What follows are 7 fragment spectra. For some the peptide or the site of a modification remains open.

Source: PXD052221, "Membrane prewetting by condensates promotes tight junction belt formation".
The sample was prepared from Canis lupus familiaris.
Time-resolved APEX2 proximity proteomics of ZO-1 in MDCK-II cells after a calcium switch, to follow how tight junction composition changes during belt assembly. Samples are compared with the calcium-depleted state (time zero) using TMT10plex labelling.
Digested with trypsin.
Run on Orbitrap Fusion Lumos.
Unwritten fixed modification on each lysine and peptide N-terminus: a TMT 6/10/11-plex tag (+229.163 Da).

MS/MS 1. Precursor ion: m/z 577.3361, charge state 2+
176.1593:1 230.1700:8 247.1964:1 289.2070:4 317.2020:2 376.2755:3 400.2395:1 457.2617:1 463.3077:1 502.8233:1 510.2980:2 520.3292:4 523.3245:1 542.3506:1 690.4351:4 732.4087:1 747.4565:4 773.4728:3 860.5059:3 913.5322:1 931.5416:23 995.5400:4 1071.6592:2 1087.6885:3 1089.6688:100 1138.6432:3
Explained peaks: [(376.2755, "y1"), (463.3077, "y2"), (520.3292, "y3"), (690.4351, "y5"), (317.2020, "b1"), (773.4728, "y6-64"), (400.2395, "b2-64"), (457.2617, "b3-64"), (289.2070, "a1"), (230.1700, "intact tag")]
Proposed sequence: SM[Oxidation]GLGSK
Match confidence: 0.90
Other contenders: nothing close
PTMs: oxidation on M2 | Explained intensity: 17% | Bond coverage: 5 of 6 | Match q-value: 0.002 | Protein match: Pyruvate carboxylase (PC, A0A8C0SH61) | Observed mass: 1152.658 Da | Termini: one end was not made by the enzyme

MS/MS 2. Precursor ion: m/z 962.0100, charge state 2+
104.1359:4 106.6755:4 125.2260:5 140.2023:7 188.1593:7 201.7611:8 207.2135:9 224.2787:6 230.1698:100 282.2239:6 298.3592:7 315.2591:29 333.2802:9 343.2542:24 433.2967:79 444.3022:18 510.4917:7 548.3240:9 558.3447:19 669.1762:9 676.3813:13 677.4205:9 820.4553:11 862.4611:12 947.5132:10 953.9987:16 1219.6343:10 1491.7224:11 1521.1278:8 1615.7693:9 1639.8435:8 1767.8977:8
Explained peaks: [(433.2967, "y2"), (548.3240, "y3"), (676.3813, "y4"), (862.4611, "y5"), (343.2542, "b1"), (444.3022, "b2"), (558.3447, "b3"), (947.5132, "b6"), (315.2591, "a1"), (230.1698, "intact tag")]
Proposed sequence: ITNFNQNWQDGK
Match confidence: 0.99
Other contenders: nothing close
PTMs: only the fixed ones | Explained intensity: 64% | Bond coverage: 8 of 11 | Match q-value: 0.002 | Protein match: Filamin B (FLNB, A0A8C0PEU4) | Observed mass: 1922.005 Da | Termini: one end was not made by the enzyme

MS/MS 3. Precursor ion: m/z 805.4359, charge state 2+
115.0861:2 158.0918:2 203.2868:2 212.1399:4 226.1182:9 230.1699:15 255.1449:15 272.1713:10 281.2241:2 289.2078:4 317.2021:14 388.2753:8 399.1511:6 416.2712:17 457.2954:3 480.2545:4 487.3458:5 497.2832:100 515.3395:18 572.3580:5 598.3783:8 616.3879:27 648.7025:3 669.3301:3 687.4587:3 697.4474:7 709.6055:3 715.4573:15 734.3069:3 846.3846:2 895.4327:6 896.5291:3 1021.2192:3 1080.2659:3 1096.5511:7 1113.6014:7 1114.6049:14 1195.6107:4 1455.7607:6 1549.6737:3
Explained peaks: [(272.1713, "y2"), (497.2832, "y4"), (669.3301, "y6"), (895.4327, "y8"), (317.2021, "b1"), (416.2712, "b2"), (515.3395, "b3"), (616.3879, "b4"), (715.4573, "b5"), (1113.6014, "b9"), (158.0918, "y1-17"), (255.1449, "y2-17"), (480.2545, "y4-17"), (598.3783, "b4-18"), (697.4474, "b5-18"), (289.2078, "a1"), (388.2753, "a2"), (487.3458, "a3"), (687.4587, "a5"), (226.1182, "internal PQ"), (399.1511, "internal PEGD"), (230.1699, "intact tag")]
Proposed sequence: SVVTVPEGDPQPR
Match confidence: 0.90
Other contenders: nothing close
PTMs: only the fixed ones | Explained intensity: 81% | Bond coverage: 8 of 12 | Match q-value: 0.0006 | Observed mass: 1608.857 Da

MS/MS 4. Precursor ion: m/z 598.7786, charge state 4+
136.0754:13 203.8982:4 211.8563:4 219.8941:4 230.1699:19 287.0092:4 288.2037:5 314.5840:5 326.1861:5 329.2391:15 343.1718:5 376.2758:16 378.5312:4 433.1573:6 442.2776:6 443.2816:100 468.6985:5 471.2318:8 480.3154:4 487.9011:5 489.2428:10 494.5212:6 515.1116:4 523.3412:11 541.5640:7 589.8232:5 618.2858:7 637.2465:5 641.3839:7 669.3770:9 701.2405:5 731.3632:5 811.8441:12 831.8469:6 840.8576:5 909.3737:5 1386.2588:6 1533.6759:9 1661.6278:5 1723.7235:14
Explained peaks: [(489.2428, "y4"), (618.2858, "y5"), (731.3632, "y6"), (811.8441, "y13^2"), (1723.7235, "y14"), (329.2391, "b1"), (443.2816, "b2"), (669.3770, "b4"), (1533.6759, "b11"), (343.1718, "y3-17"), (471.2318, "y4-18"), (641.3839, "a4"), (136.0754, "immonium Y"), (230.1699, "intact tag")]
Proposed sequence: VNPETGYINYDQLEENAR and a calcium ion in place of two protons (+37.947 Da), position not fixed by the fragments
Match confidence: 0.40
Other contenders: none of these (0.60)
Observed mass: 2391.085 Da

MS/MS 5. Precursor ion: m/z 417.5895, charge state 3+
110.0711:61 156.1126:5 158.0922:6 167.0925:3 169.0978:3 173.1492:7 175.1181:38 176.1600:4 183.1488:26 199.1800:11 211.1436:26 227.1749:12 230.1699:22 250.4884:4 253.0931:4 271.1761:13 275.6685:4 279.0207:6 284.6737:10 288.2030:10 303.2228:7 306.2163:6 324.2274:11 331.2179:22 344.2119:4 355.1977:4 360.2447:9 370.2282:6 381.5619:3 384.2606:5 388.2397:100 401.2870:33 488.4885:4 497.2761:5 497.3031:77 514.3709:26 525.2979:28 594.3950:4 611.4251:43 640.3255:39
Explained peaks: [(175.1181, "y1"), (288.2030, "y2"), (401.2870, "y3"), (514.3709, "y4"), (611.4251, "y5"), (306.2163, "y5^2"), (331.2179, "b1"), (388.2397, "b2"), (525.2979, "b3"), (640.3255, "b4"), (158.0922, "y1-17"), (271.1761, "y2-17"), (384.2606, "y3-17"), (594.3950, "y5-17"), (370.2282, "b2-18"), (303.2228, "a1"), (360.2447, "a2"), (497.3031, "a3"), (183.1488, "internal PI-28"), (199.1800, "internal II-28"), (211.1436, "internal PI"), (227.1749, "internal II"), (253.0931, "internal HD"), (324.2274, "internal PII"), (110.0711, "immonium H"), (230.1699, "intact tag")]
Proposed sequence: TGHDPIILR
Match confidence: 0.90
Other contenders: nothing close
PTMs: only the fixed ones | Explained intensity: 91% | Bond coverage: 8 of 8 | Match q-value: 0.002 | Observed mass: 1249.747 Da

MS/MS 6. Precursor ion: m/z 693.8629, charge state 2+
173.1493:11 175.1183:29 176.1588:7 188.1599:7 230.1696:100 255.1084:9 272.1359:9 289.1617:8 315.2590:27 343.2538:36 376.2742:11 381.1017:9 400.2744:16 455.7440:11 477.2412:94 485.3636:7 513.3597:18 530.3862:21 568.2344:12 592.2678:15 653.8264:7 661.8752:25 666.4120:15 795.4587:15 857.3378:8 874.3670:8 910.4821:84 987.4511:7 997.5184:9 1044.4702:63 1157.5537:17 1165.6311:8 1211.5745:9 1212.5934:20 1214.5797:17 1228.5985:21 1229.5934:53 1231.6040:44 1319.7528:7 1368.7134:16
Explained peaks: [(175.1183, "y1"), (289.1617, "y2"), (477.2412, "y4"), (592.2678, "y5"), (874.3670, "y7"), (987.4511, "y8"), (1044.4702, "y9"), (343.2538, "b1"), (400.2744, "b2"), (513.3597, "b3"), (666.4120, "b4"), (795.4587, "b5"), (910.4821, "b6"), (455.7440, "b6^2"), (997.5184, "b7"), (1212.5934, "b9"), (272.1359, "y2-17"), (857.3378, "y7-17"), (315.2590, "a1"), (485.3636, "a3"), (230.1696, "intact tag")]
Proposed sequence: LGIH[Oxidation]EDSTNR
Match confidence: 0.90
Other contenders: nothing close
PTMs: oxidation on H4 | Explained intensity: 66% | Bond coverage: 9 of 9 | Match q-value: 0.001 | Observed mass: 1385.711 Da

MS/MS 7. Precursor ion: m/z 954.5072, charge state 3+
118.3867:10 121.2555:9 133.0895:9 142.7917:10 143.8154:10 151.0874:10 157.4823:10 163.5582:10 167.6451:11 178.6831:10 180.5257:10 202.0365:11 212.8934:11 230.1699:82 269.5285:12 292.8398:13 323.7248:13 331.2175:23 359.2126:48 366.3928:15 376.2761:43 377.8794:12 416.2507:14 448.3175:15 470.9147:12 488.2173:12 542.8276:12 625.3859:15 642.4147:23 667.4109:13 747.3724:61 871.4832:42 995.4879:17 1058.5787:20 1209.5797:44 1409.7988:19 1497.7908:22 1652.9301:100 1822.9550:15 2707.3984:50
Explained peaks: [(376.2761, "y1"), (642.4147, "y3"), (871.4832, "y6"), (1409.7988, "y11"), (1652.9301, "y13"), (359.2126, "b1"), (747.3724, "b5"), (995.4879, "b7"), (1209.5797, "b9"), (625.3859, "y3-17"), (331.2175, "a1"), (230.1699, "intact tag")]
Proposed sequence: EATTDFTVDSRPLTQVGGDH[Oxidation]IK
Match confidence: 0.40
Other contenders: none of these (0.60)
Observed mass: 2860.500 Da